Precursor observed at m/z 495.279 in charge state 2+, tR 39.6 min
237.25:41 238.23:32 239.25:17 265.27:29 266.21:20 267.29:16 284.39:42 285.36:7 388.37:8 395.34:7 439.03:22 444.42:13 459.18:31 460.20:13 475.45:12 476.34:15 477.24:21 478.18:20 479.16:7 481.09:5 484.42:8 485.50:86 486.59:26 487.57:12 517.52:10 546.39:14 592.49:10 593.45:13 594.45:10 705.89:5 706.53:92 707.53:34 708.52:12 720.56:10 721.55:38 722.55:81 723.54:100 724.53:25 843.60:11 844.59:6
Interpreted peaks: 388.37 -> y3, 439.03 -> y7 2+, 444.42 -> b3, 475.45 -> y4, 546.39 -> y5, 720.56 -> y6, 843.60 -> b7, 844.59 -> b7 isotope
Peptide: LRC(+71.04)ASIQK, 0.35

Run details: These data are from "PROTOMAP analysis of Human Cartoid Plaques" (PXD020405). In terms of species, the sample is from Homo sapiens. Sample conditions: material: carotid atherosclerotic plaque tissue; clinical group: carotid atherosclerosis; method: SDS-PAGE in-gel tryptic digest, label-free LC-MS/MS; fraction: gel band 9. Enzyme used for proteolysis: trypsin. MS/MS fragmentation: CID. Fragment tolerance: 0.5 m/z.